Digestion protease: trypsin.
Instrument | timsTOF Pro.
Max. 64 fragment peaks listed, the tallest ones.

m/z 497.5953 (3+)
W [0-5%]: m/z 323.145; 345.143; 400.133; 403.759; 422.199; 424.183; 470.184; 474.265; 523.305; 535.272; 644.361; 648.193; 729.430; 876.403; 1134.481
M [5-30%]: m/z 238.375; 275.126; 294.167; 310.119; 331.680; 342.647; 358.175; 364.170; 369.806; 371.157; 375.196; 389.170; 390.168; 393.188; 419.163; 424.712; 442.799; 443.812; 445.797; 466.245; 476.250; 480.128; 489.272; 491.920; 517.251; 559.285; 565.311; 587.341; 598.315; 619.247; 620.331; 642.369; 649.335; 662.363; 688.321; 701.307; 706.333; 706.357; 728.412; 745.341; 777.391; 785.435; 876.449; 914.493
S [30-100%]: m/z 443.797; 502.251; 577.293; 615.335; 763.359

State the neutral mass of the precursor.
1489.764 Da, where the mass equals 3 times (m/z − 1.00728).

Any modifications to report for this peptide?
Negative.

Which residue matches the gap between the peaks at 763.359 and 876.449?
That is a gap of 113.090, so it matches leucine or isoleucine (L/I) (residue mass 113.084).

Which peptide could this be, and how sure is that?
HHNLLIGETTAER - confident, 99%

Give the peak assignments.
375.196 [y3]; 476.250 [y4]; 577.293 [y5]; 706.333 [y6]; 763.359 [y7]; 876.449 [y8]; 275.126 [b2]; 389.170 [b3]; 502.251 [b4]; 615.335 [b5]; 728.412 [b6]; 785.435 [b7]; 914.493 [b8]; 358.175 [y3-17]; 559.285 [y5-18]; 688.321 [y6-18]; 745.341 [y7-18]; 371.157 [b3-18]; 598.315 [b5-17]; 587.341 [a5]; 491.920 [precursor-17^3]

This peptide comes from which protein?
Cell shape-determining protein MreB (mreB, A0A0H3C7V4), residues 202 to 214.

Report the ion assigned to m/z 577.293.
m/z 577.293, ion y5, the last 5 residues (TTAER), charge 1+.